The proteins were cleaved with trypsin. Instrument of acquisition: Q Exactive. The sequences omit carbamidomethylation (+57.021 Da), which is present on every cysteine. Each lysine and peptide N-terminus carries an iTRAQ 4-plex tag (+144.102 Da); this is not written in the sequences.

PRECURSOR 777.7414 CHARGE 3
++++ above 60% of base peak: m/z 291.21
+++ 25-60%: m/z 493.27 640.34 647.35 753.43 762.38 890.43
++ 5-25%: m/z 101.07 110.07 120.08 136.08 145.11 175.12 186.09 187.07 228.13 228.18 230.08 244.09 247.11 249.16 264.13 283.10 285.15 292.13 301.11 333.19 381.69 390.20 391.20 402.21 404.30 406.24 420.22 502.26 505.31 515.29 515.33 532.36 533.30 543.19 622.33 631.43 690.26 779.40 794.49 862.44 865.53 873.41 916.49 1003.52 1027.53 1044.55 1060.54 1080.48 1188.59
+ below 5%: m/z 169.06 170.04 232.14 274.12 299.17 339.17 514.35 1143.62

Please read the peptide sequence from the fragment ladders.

The precursor ion at m/z 777.7414 carries charge 3+, so its neutral mass is 2330.202 Da.

The y series goes from the C-terminus, and its starting value is water plus a proton (19.018):
y1 291.21: +272.19 = K(+144.10)
y2 406.24: +115.03 = D
y3 493.27: +87.03 = S
y4 640.34: +147.07 = F
y5 753.43: +113.09 = L/I
y6 916.49: +163.06 = Y
y7 1044.55: +128.06 = Q
y8 1143.62: +99.07 = V
From: last y ion; to: whole peptide (MH+); difference: 1187.59 = an open gap

Reading the b ions from the N-terminus, with a proton (1.007) as the start:
b1 232.14: +231.13 = S with the terminal +144.10
b2 333.19: +101.05 = T
b3 420.22: +87.03 = S
b4 533.30: +113.08 = L/I
b5 647.35: +114.05 = N
b6 762.38: +115.03 = D
b7 890.43: +128.05 = Q
b8 1003.52: +113.09 = L/I
b9 1060.54: +57.02 = G
b10 1188.59: +128.05 = Q

So the match is STSLNDQLGQVQYIFSDK, and its mass works out to 2330.200 Da. Telling L from I takes more than these masses.

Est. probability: 99%
Explained peaks:
291.21 y1+
640.34 y4+
890.43 b7+
762.38 b6+
493.27 y3+
647.35 b5+
753.43 y5+
916.49 y6+
533.30 b4+
420.22 b3+
136.08 imm(Y)
406.24 y2+
515.29 b4-H2O+
228.13 LN internal
186.09 GQ internal
1003.52 b8+
120.08 imm(F)
145.11 whole tag
402.21 b3-H2O+
1060.54 b9+
1044.55 y7+
244.09 DQ internal
1188.59 b10+
1027.53 y7-NH3+
391.20 VQY internal
101.07 imm(Q)
873.41 b7-NH3+
264.13 QY-CO internal
862.44 a7+
333.19 b2+
505.31 a4+
230.08 ND internal
292.13 QY internal
622.33 y4-H2O+
285.15 GQV internal
1143.62 y8+
299.17 QLG internal
232.14 b1+